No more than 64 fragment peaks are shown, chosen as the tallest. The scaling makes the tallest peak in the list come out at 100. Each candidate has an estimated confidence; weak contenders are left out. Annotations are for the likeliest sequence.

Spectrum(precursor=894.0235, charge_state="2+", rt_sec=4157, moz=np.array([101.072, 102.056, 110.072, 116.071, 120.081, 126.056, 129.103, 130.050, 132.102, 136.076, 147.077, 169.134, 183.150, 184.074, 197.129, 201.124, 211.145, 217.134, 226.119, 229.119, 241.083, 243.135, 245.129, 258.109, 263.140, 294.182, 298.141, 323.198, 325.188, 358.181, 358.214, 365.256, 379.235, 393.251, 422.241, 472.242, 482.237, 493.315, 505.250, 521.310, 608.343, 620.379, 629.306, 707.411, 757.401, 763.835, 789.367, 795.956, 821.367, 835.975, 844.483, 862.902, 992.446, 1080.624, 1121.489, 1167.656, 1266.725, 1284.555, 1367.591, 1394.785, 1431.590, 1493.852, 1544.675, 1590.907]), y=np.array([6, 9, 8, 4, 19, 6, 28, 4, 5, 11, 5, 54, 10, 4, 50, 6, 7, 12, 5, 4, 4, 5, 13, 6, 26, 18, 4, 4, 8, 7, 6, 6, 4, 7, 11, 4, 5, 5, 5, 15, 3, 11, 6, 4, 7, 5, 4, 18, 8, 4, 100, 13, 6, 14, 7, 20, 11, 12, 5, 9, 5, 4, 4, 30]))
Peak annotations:
  482.237 y4
  629.306 y5
  757.401 y6
  1080.624 y9
  1167.656 y10
  1266.725 y11
  1394.785 y12
  1493.852 y13
  1590.907 y14
  795.956 y14(2+)
  844.483 y15(2+)
  197.129 b2
  294.182 b3
  393.251 b4
  521.310 b5
  620.379 b6
  707.411 b7
  835.975 y15-17(2+)
  169.134 a2
  365.256 a4
  493.315 a5
  183.150 int PL-28
  211.145 int PL
  325.188 int PVQ
  422.241 int PPVQ
  608.343 int PPVQVS
  101.072 imm(Q)
  120.081 imm(F)
  136.076 imm(Y)
Best match: VPPVQVSPLIKFGRYS
Confidence: very high, 99%
Lower-ranked matches: -
PTMs: none
Matched intensity: 65%
Cleavages seen: 10 of 15
Source protein: ATP synthase F(0) complex subunit e, mitochondrial (Atp5me, Q06185)
Position in protein: 2-17
Taxon: Mus musculus
Observed mass: 1786.032 Da
Likely also present: FPLM[+15.9949]YEENSRENPF [z=2] - b2 245.129, y2 263.140, b3 358.214, b4 505.250, y8 992.446, y9 1121.489, y10 1284.555, y11 1431.590, y12 1544.675

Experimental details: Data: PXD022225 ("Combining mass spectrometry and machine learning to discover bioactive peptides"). The material is from Mus musculus. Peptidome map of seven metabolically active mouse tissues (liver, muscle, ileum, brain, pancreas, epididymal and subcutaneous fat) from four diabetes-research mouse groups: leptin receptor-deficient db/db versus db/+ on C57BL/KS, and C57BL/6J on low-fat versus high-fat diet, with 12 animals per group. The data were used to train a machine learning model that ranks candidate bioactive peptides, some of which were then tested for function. Recorded for this sample: material: brain; strain: C57BL/KS; genotype: Lepr db/+; health: lean control; time: age 15 weeks. Note that the peptides were measured with no protease digestion. Ions fragmented via HCD.